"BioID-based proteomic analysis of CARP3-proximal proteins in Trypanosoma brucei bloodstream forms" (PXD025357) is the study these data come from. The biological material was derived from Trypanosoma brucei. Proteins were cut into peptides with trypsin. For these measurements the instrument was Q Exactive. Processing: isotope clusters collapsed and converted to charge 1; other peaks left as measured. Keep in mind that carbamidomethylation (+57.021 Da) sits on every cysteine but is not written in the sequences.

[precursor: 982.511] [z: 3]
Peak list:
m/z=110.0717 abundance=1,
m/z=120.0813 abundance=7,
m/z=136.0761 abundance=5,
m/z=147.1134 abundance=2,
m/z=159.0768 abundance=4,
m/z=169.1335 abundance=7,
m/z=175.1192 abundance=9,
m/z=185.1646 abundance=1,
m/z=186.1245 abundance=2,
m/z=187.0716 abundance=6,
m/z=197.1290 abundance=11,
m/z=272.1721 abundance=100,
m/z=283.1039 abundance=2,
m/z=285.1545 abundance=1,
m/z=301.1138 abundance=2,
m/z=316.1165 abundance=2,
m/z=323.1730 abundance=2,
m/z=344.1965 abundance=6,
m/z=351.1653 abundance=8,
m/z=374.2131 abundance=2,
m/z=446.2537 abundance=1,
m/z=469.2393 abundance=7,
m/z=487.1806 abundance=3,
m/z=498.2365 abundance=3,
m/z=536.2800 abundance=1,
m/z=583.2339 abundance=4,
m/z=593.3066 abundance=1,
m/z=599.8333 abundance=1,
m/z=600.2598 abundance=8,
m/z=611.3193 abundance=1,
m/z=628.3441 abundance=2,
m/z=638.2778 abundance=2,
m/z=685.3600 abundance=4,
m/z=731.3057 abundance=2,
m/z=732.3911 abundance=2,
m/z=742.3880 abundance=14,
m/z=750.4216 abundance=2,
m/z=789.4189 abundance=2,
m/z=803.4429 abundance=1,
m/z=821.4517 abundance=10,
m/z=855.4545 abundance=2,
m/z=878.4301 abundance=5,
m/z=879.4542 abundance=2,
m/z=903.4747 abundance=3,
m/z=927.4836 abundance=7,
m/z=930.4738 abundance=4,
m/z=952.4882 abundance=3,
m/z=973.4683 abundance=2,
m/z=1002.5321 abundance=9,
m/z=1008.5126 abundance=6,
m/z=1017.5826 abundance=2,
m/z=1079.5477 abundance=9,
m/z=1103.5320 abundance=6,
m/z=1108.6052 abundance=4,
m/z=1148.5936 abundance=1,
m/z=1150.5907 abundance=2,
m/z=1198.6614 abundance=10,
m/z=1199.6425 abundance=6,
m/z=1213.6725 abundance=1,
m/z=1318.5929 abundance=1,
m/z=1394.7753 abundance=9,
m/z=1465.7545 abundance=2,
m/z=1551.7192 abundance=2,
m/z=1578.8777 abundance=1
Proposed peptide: DAEGNLMPLTSHTLAPVPVFIGGAGLDPR
Reliability: 99%
Modifications: none; Bonds covered: 15 of 28; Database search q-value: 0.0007; From protein: 2,3-bisphosphoglycerate-independent phosphoglycerate mutase (PGAM, Q38AH1); Position in protein: 484-512; Order not fixed by the main ion series: D1-A2, G4-N5, P8-T13, L14-A15, P16-V17, P18-V19, A24-D27
Fragment matches:
  110.0717 imm. H
  120.0813 imm. F
  159.0768 a2+
  169.1335 int(PV-CO)
  175.1192 y1+
  187.0716 b2+
  197.1290 int(PV)
  272.1721 y2+
  283.1039 int(EGN-H2O)
  285.1545 int(GNL)
  301.1138 int(EGN)
  316.1165 b3+
  344.1965 int(PVF)
  487.1806 b5+
  536.2800 int(PLTSH)
  583.2339 b6-NH3+
  599.8333 y12++
  600.2598 b6+
  611.3193 y6-NH3+
  628.3441 y6+
  685.3600 y7+
  731.3057 b7+
  742.3880 y8+
  855.4545 y9+
  1002.5321 y10+
  1150.5907 b23-H2O++
  1198.6614 y12+
  1394.7753 y14+
  1551.7192 b15+
  1578.8777 y16+